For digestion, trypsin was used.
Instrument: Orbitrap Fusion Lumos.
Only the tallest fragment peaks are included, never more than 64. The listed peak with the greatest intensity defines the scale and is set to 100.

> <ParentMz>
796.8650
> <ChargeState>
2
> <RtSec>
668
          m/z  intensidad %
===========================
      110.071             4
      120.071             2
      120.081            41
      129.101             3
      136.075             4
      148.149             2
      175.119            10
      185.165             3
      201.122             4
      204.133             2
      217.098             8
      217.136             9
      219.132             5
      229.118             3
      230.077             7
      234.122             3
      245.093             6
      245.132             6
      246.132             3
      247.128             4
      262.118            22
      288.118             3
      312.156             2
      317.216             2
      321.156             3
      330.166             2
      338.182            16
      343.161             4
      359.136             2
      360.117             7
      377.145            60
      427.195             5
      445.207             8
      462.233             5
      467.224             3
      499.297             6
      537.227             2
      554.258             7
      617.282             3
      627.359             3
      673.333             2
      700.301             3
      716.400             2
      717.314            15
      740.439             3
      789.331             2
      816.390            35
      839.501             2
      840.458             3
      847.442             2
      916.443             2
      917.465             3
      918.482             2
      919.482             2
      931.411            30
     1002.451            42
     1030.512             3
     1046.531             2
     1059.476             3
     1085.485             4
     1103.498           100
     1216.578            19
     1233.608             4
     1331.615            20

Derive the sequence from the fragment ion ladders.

Neutral mass 1591.715 Da (precursor m/z 796.8650, 2+).

The y series is read from the C-terminus and starts from water plus a proton (19.018):
y1 175.119: +156.101 = R
y2 338.182: +163.063 = Y
y3 467.224: +129.042 = E
y4 554.258: +87.034 = S
y5 717.314: +163.056 = Y
y6 816.390: +99.076 = V
y7 931.411: +115.021 = D
y8 1002.451: +71.040 = A
y9 1103.498: +101.047 = T
y10 1216.578: +113.080 = L/I
y11 1331.615: +115.037 = D
From the last y ion to the intact peptide (MH+): 261.11 = a gap that fits F + N (order open)

b ladder, starting at 1.007 for a proton, read from the N-terminus:
b2 262.118: +261.111 = a gap that fits F + N (order open)
b3 377.145: +115.027 = D

Result: <261.111>DLTADVYSEYR, incomplete where a mass is shown. L stands for leucine or isoleucine, which have the same mass.

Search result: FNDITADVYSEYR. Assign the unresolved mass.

- FN: calculated 261.111, observed 261.111
The whole peptide comes to 1591.715 Da, against 1591.715 measured.

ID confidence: very high, 99%
Assigned peaks: 120.081 (imm F) | 136.075 (imm Y) | 175.119 (y1) | 201.122 (int DI-CO) | 229.118 (int DI) | 230.077 (int ND) | 234.122 (a2) | 245.093 (b2-NH3) | 262.118 (b2) | 288.118 (int TAD) | 312.156 (int DIT-H2O) | 321.156 (y2-NH3) | 330.166 (int DIT) | 338.182 (y2) | 343.161 (int NDI) | 359.136 (b3-H2O) | 360.117 (b3-NH3) | 377.145 (b3) | 467.224 (y3) | 537.227 (y4-NH3) | 554.258 (y4) | 700.301 (y5-NH3) | 717.314 (y5) | 816.390 (y6) | 931.411 (y7) | 1002.451 (y8) | 1085.485 (y9-H2O) | 1103.498 (y9) | 1216.578 (y10) | 1331.615 (y11)